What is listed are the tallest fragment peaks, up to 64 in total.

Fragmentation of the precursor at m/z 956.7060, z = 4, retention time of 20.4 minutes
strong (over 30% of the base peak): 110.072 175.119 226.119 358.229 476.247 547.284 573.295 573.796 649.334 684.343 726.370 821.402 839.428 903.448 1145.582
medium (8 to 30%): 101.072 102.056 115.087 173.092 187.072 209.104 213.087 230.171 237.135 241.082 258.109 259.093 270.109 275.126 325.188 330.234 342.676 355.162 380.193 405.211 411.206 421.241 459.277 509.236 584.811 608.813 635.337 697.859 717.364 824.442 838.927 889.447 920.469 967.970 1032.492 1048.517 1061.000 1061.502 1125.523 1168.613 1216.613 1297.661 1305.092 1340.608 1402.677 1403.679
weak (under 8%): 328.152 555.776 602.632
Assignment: (tmt)-QTPERPTEEPGPQEEEGETAGEAPQVHHAATER (99%)
Modified residues: a TMT 6/10/11-plex tag on the N-terminus
Elemental formula: C156[13C]4H248N47[15N]O61
Calculated mass: 3822.7884 Da
Precursor mass error: +1.7 ppm
Explained intensity: 91%
Cleavages seen: 23 of 32
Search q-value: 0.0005
Source protein: Spectrin beta chain, erythrocytic (Sptb, P15508)
Protein positions: 2071-2103
Organism: Mus musculus
Precursor neutral mass: 3822.795 Da
Residues whose order the peaks leave open: P3-R5, P6-E8, P12-Q13, T19-A20, G21-E22, P24-Q25, T31-E32
Peak labels: b9++ = 649.334, y6+ = 684.343, internal PQ = 226.119, y7+ = 821.402, y5+ = 547.284, y10+ = 1145.582, y10++ isotope = 573.796, b11++ = 726.370, imm H = 110.072, y1+ = 175.119, y10++ = 573.295, b13++ isotope = 839.428, b14++ = 903.448, b1+ = 358.229, y4+ = 476.247, b16++ = 1032.492, b15++ = 967.970, b13++ = 838.927, b8++ = 584.811, b2+ = 459.277, y8+ = 920.469, tag ion = 230.171, internal EG = 187.072, internal EE-H2O = 241.082, b18++ = 1125.523, b9+ = 1297.661, imm E = 102.056, y11++ = 608.813, b17++ isotope = 1061.502, internal PQV = 325.188, y7++ = 411.206, b11-H2O++ = 717.364, internal TA = 173.092, y6++ = 342.676, a1+ = 330.234, y13+ isotope = 1403.679, internal QE = 258.109, y3+ = 405.211, internal VH = 237.135, internal PGPQE = 509.236, internal HA = 209.104, b5++ = 421.241, y13+ = 1402.677, internal PGPQ = 380.193, b17++ = 1061.000, b10++ = 697.859, b5-NH3+ = 824.442, b8+ = 1168.613, internal EE = 259.093, internal PQE = 355.162, imm Q = 101.072, internal HH = 275.126, y11+ = 1216.613, internal TPE = 328.152

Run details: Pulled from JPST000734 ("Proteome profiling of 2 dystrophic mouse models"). Species: Mus musculus. Recorded for this sample: strain: C57BL/6 background; material: tibialis anterior muscle; health: mixed: healthy and Duchenne muscular dystrophy models; time: 80 weeks of age; multiplexed genotypes: wild type, mdx, mdx52 (3 mice each); fraction: IEF fraction 45. Proteins were subjected to digestion with trypsin. Recorded with HCD fragmentation (instrument: Q Exactive).